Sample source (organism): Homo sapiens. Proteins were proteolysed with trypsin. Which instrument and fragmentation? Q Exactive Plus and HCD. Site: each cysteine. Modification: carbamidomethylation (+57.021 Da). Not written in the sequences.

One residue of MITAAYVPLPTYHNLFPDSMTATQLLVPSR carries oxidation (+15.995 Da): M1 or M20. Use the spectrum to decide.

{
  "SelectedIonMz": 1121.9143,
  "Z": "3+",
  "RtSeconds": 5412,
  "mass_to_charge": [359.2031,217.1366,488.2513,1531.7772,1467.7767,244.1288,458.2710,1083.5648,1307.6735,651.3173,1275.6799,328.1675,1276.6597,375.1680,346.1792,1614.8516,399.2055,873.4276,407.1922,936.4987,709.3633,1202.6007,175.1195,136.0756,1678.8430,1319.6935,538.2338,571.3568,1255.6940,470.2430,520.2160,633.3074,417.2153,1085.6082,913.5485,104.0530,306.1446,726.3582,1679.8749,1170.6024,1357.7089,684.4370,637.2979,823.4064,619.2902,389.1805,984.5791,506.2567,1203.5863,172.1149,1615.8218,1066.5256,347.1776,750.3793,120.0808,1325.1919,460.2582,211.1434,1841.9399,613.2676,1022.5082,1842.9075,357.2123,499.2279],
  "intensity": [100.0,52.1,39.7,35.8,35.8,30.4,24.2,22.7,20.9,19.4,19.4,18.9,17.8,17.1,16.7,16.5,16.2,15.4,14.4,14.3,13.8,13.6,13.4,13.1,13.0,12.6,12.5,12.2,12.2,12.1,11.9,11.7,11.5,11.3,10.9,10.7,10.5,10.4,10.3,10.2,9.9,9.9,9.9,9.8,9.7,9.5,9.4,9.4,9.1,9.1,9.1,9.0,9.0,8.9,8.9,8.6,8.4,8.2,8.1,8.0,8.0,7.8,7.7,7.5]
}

The assignment to M20 agrees with b5 at 488.2513, y23++ at 1307.6735 and y14 at 1531.7772, while the assignment to M1 does not. The modification is located at M20, i.e. MITAAYVPLPTYHNLFPDSM[Oxidation]TATQLLVPSR.

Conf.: 99%
Assignments: 175.1195 = y1; 359.2031 = y3; 458.2710 = y4; 571.3568 = y5; 684.4370 = y6; 913.5485 = y8; 984.5791 = y9; 1319.6935 = y12; 1531.7772 = y14; 1678.8430 = y15; 1202.6007 = y21++; 1307.6735 = y23++; 346.1792 = b3; 417.2153 = b4; 488.2513 = b5; 651.3173 = b6; 750.3793 = b7; 1066.5256 = b19++; 1255.6940 = y12-CH4SO; 1467.7767 = y14-CH4SO; 1614.8516 = y15-CH4SO; 1170.6024 = y21-CH4SO++; 328.1675 = b3-H2O; 399.2055 = b4-H2O; 470.2430 = b5-H2O; 633.3074 = b6-H2O; 217.1366 = a2; 460.2582 = a5; 211.1434 = int. PL; 244.1288 = int. TAA; 306.1446 = int. AAY; 357.2123 = int. ITAA; 407.1922 = int. TAAY; 499.2279 = int. PTYH; 613.2676 = int. PTYHN; 709.3633 = int. PLPTYH; 726.3582 = int. PTYHNL; 104.0530 = imm. M; 120.0808 = imm. F; 136.0756 = imm. Y